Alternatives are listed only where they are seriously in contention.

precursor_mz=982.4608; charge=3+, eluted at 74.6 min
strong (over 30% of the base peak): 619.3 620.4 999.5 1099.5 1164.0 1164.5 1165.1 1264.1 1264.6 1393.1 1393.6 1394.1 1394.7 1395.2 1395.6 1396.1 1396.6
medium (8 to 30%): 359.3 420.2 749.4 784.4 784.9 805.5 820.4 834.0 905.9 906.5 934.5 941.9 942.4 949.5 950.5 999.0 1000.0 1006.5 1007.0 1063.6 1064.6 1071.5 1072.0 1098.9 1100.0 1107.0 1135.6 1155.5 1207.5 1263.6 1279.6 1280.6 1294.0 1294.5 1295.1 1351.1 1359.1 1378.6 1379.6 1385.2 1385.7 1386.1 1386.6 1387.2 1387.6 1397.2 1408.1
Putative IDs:
#1 [TMTpro]-DLSEAEGERFEVSEEEADMELAR	near certain
Elemental formula: C116[13C]7H194N30[15N]2O49S
Precursor error: +1.3 ppm
Intensity explained: 33%
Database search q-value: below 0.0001
Precursor neutral mass: 2944.361 Da
Assigned peaks:
y3: 359.3
b1: 420.2
y5: 619.3
b4: 749.4
b11²⁺: 784.4
y7: 805.5
b5: 820.4
b12²⁺: 834.0
y15²⁺: 905.9
y8: 934.5
b14²⁺: 941.9
b6: 949.5
b6 13C: 950.5
y17²⁺: 999.0
b7 or b15²⁺: 1006.5
y18²⁺ or y9: 1063.6
b16²⁺: 1071.5
y19²⁺: 1099.5
b8: 1135.6
b18²⁺: 1164.5
y22²⁺: 1263.6
y11: 1279.6
y11 13C: 1280.6
b20²⁺: 1294.5
y12: 1378.6
y12 13C: 1379.6
b22²⁺: 1386.6

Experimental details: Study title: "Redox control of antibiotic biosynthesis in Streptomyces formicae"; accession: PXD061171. Species of origin: Streptomyces formicae. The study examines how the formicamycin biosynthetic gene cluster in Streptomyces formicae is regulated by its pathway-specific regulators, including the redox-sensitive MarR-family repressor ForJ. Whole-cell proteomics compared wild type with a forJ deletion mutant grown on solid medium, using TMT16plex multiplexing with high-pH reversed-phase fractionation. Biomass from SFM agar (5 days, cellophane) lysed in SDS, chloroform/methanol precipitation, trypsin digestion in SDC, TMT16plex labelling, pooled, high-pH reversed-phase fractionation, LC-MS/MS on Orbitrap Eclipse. The sample: material: whole-cell biomass; medium: SFM agar; time: 5 days growth. Cleaved with trypsin. Mass spectrometer: Orbitrap Eclipse. Fragmentation method: CID. Fragment tolerance: 0.5 m/z.